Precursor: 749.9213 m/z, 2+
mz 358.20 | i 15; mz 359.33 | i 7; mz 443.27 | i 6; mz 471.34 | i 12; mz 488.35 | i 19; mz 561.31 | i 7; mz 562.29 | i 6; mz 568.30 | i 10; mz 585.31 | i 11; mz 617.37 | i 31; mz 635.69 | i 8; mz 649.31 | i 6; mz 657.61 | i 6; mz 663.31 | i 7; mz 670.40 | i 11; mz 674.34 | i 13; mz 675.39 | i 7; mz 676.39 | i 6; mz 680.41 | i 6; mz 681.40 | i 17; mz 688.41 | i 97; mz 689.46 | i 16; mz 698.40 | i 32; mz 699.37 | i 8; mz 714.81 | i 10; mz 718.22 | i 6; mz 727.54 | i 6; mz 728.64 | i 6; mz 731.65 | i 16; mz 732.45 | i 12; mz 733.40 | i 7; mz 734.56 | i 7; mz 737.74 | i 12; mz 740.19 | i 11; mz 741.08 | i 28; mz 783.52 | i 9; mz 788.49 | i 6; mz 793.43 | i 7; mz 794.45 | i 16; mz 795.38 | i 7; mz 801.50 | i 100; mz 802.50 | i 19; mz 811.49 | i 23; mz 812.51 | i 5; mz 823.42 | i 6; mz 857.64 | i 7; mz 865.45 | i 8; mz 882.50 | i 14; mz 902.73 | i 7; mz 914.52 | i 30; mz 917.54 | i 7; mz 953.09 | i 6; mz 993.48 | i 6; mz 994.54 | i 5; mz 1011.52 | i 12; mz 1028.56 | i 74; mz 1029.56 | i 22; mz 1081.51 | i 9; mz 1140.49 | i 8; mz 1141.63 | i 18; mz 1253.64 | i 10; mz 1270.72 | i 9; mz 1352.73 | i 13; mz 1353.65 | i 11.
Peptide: LDEINLLAEEIVK [99%]
Elemental formula: C67H115N15O23 | Monoisotopic mass: 1497.8290 Da | Precursor mass error: -0.7 ppm | Share of listed intensity explained: 78% | Backbone bonds with an ion: 11 of 12 | Precursor neutral mass: 1497.828 Da | Residues whose order the peaks leave open: L1-D2
Peak assignments:
- 801.50: y7
- 688.41: y6
- 1028.56: y9
- 698.40: b6
- 617.37: y5
- 914.52: y8
- 741.08: p-H2O^2+
- 811.49: b7
- 1029.56: y9 isotope
- 802.50: y7 isotope
- 488.35: y4
- 1141.63: y10
- 681.40: b6-NH3
- 794.45: b7-NH3
- 689.46: y6 isotope
- 358.20: b3
- 882.50: b8
- 1352.73: b12
- 1011.52: b9
- 471.34: b4 or y4-NH3
- 585.31: b5
- 670.40: y6-H2O or a6
- 1353.65: b12 isotope
- 568.30: b5-NH3
- 1253.64: b11
- 1270.72: y11
- 783.52: y7-H2O or a7
- 1140.49: b10
- 865.45: b8-NH3
- 699.37: b6 isotope
- 795.38: b7-NH3 isotope
- 793.43: b7-H2O
- 359.33: y3
- 443.27: a4
- 993.48: b9-H2O
- 680.41: b6-H2O
- 812.51: b7 isotope

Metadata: The biological material was derived from Magallana gigas. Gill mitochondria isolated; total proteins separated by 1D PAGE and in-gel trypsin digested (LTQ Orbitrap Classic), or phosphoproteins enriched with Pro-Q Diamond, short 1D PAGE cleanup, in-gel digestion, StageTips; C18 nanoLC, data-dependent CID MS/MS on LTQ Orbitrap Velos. Conditions of this sample: material: gill mitochondria; extract: phosphoprotein-enriched mitochondrial proteins. Proteins were proteolysed with trypsin. Expect fragment mass errors of up to 0.5 m/z.